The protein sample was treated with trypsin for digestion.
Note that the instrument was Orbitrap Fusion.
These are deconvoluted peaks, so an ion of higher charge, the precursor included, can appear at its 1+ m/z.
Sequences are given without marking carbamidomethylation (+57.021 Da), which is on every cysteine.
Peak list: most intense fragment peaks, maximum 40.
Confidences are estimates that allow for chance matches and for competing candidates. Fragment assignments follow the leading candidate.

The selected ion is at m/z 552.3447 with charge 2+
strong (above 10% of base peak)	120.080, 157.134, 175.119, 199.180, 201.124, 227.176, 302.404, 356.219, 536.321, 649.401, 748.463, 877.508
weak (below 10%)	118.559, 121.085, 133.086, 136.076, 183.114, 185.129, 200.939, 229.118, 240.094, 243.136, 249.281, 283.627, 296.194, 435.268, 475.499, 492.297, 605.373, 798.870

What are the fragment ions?
120.080 [Imm-F], 175.119 [y1], 199.180 [a2], 201.124 [EV-CO internal], 227.176 [b2], 229.118 [EV internal], 243.136 [IE internal], 356.219 [b3], 435.268 [y3], 536.321 [y4], 649.401 [y5], 748.463 [y6], 877.508 [y7]

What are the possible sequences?
LIEVLTFLR
Estimated confidence: near certain
Could also be: -

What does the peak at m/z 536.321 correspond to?
m/z 536.321 is labelled y4, which refers to the last 4 residues (TFLR), charge 1+.

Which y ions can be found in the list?
y1, y3, y4, y5, y6 and y7.